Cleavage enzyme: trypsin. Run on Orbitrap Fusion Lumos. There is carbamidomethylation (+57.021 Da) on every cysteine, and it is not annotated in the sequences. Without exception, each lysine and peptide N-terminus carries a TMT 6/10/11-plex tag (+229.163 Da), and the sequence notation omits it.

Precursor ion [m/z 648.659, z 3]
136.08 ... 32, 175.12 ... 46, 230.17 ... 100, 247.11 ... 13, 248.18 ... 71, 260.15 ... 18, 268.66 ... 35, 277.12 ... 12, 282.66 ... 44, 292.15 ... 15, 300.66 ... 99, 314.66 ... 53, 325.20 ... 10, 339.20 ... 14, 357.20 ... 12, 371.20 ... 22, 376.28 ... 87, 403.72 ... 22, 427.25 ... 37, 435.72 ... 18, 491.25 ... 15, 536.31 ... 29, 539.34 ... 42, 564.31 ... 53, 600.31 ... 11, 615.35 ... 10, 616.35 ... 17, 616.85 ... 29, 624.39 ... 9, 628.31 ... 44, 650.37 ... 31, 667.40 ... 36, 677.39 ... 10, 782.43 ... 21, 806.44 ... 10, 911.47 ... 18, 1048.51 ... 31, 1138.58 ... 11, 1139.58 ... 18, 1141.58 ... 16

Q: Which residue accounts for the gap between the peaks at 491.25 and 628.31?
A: The peaks are 137.06 apart, matching histidine (H) with residue mass 137.06.

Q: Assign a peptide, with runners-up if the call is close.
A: M(ox)NHLEYEDQYK [99%]

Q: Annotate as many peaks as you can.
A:
mz,ion
136.08,imm(Y)
230.17,cleaved tag
314.66,b3++
371.20,b4++
376.28,y1+
427.25,b2-CH4SO+
435.72,b5++
491.25,b2+
539.34,y2+
564.31,b3-CH4SO+
600.31,a3+
628.31,b3+
650.37,y3-NH3+
667.40,y3+
677.39,b4-CH4SO+
782.43,y4+
806.44,b5-CH4SO+
911.47,y5+

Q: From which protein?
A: Double-strand-break repair protein rad21 homolog (Rad21, Q61550), residues 206 to 216.